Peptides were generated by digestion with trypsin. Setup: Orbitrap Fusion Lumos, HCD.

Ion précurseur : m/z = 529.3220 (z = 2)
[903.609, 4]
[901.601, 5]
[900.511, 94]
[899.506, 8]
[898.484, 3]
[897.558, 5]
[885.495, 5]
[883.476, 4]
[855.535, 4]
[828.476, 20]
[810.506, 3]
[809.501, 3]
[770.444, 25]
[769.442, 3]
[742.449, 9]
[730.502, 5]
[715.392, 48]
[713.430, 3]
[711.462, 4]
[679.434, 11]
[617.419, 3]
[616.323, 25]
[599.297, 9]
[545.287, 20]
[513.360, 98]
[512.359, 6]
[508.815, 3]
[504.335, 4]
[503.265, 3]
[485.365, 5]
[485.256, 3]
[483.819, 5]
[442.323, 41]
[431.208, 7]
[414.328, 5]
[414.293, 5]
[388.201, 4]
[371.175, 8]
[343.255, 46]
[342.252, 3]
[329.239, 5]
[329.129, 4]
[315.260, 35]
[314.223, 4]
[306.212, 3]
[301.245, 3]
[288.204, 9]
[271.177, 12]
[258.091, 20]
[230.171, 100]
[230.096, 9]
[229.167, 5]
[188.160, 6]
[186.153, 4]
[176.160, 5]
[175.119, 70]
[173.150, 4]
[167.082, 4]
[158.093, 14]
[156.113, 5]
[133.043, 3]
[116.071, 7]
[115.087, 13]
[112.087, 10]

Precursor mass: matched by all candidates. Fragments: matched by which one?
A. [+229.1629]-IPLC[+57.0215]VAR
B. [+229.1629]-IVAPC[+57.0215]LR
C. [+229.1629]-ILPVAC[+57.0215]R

B, [+229.1629]-IVAPC[+57.0215]LR. Tally of matched b and y ions: 4 for A, 9 for B and 3 for C.

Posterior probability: 99%
Peak identities: 112.087 [immonium R-NH3]; 133.043 [immonium C(cam)]; 158.093 [y1-NH3]; 175.119 [y1]; 230.096 [int. PC[+57.0215]-CO]; 230.171 [intact tag]; 258.091 [int. PC[+57.0215]]; 271.177 [y2-NH3]; 288.204 [y2]; 315.260 [a1]; 329.129 [int. APC[+57.0215]]; 343.255 [b1]; 371.175 [int. PC[+57.0215]L]; 414.328 [a2]; 431.208 [y3-NH3]; 442.323 [b2]; 485.365 [a3]; 513.360 [b3]; 545.287 [y4]; 599.297 [y5-NH3]; 616.323 [y5]; 715.392 [y6]; 742.449 [a5]; 770.444 [b5]